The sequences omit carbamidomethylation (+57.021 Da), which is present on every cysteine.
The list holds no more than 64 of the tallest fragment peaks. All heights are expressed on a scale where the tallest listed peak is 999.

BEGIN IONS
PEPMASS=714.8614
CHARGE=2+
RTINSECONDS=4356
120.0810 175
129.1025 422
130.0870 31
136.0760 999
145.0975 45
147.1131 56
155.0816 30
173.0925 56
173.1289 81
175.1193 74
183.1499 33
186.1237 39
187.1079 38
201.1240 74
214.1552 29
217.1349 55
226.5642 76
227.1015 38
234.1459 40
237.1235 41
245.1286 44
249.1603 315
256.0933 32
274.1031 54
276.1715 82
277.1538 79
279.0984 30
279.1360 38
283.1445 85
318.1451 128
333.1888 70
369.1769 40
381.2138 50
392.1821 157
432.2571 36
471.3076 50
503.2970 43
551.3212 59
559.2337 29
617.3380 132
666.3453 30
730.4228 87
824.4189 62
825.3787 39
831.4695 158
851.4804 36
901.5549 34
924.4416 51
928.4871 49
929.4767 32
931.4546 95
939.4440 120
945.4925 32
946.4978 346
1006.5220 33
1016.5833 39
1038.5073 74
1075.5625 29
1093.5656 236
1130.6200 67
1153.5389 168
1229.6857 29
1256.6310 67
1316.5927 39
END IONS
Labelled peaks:
120.0810,imm. F
136.0760,imm. Y
145.0975,a2
155.0816,b2-H2O
173.0925,b2
175.1193,y1
318.1451,b3-H2O
333.1888,y3
432.2571,y4
503.2970,y5
617.3380,y6
730.4228,y7
831.4695,y8
928.4871,y9-H2O
929.4767,y9-NH3
946.4978,y9
1075.5625,y10-H2O
1093.5656,y10
1256.6310,y11
Assignment: ATYFDTLNAVASR - high
Formula: C63H97N17O21
Precursor mass error: +2.6 ppm
Bonds covered: 10 of 12
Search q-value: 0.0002
Source protein: Small-conductance mechanosensitive channel (Ferpe_1522, H9UDJ7)
Measured neutral mass: 1427.708 Da
Order not fixed by the main ion series: A1-T2, A11-S12

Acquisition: Derived from Fervidobacterium pennivorans DSM 9078. The sample: strain: DSM 9078; genome: CP003260. The proteins were cleaved with trypsin. Acquired on Orbitrap Exploris 480.